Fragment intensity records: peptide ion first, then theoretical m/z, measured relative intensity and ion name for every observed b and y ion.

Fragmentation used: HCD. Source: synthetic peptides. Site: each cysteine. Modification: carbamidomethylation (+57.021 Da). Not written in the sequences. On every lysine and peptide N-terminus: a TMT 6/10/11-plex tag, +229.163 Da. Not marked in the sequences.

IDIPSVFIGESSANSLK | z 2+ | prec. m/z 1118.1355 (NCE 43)
343.254	10	b1
376.276	15	y1
458.281	100	b2
489.360	5	y2
571.365	13	b3
576.392	5	y3
668.418	2	b4
690.435	4	y4
755.450	5	b5
761.472	2	y5
848.504	2	y6
854.518	3	b6
935.536	3	y7
1001.587	3	b7
1121.600	3	y9
1381.752	1	y11

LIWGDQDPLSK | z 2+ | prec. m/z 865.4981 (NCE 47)
343.254	100	b1
376.276	17	y1
456.338	30	b2
463.308	21	y2
576.392	5	y3
642.418	3	b3
673.445	23	y4
699.439	2	b4
814.466	6	b5
1057.552	2	b7

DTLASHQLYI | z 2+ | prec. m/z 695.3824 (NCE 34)
295.165	4	y2
345.197	8	b1
427.732	31	b6^2
446.245	4	b2
491.761	100	b7^2
548.303	19	b8^2
559.329	9	b3
629.835	2	b9^2
630.366	22	b4
673.367	2	y5
717.398	41	b5
854.457	11	b6
982.516	1	b7

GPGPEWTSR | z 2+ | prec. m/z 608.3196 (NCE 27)
175.119	44	y1
287.192	65	b1
363.199	5	y3
441.266	16	b3
465.227	10	y8^2
549.278	71	y4
667.361	100	b5
775.373	7	y6
832.395	7	y7
853.441	24	b6
929.448	37	y8
954.488	19	b7
1041.520	18	b8